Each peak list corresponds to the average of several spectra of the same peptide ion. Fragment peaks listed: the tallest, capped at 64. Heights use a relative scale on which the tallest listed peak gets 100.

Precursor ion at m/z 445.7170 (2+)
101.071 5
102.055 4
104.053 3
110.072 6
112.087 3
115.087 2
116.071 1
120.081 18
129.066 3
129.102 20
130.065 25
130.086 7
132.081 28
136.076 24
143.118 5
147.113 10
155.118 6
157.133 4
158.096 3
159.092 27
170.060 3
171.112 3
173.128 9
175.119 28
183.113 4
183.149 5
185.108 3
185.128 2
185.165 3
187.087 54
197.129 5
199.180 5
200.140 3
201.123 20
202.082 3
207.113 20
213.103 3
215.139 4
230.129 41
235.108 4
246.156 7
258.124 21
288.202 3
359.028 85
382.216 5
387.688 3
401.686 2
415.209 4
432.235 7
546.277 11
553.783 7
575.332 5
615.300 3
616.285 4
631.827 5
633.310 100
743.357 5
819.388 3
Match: AWSNWAR
ID confidence: 0.99
Modifications: none; Calculated mass: 889.4195 Da; Matched intensity: 37%; Source protein: Hexitol phosphatase A (hxpA, P77625)
Matched peaks:
101.071 5 none
102.055 4 none
104.053 3 none
110.072 6 none
112.087 3 imm. R-NH3
115.087 2 none
116.071 1 none
120.081 18 none
129.066 3 none
129.102 20 none
130.065 25 none
130.086 7 none
132.081 28 none
136.076 24 none
143.118 5 none
147.113 10 none
155.118 6 none
157.133 4 none
158.096 3 none
159.092 27 imm. W
170.060 3 none
171.112 3 none
173.128 9 none
175.119 28 y1
183.113 4 none
183.149 5 none
185.108 3 none
185.128 2 none
185.165 3 none
187.087 54 none
197.129 5 none
199.180 5 none
200.140 3 none
201.123 20 none
202.082 3 none
207.113 20 none
213.103 3 none
215.139 4 none
230.129 41 a2
235.108 4 none
246.156 7 y2
258.124 21 b2
288.202 3 none
359.028 85 none
382.216 5 none
387.688 3 none
401.686 2 y6-NH3²⁺
415.209 4 y3-NH3
432.235 7 y3
546.277 11 y4
553.783 7 none
575.332 5 none
615.300 3 y5-H2O
616.285 4 y5-NH3
631.827 5 none
633.310 100 y5
743.357 5 none
819.388 3 y6

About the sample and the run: Origin (species): Escherichia coli. The data were collected using HCD fragmentation.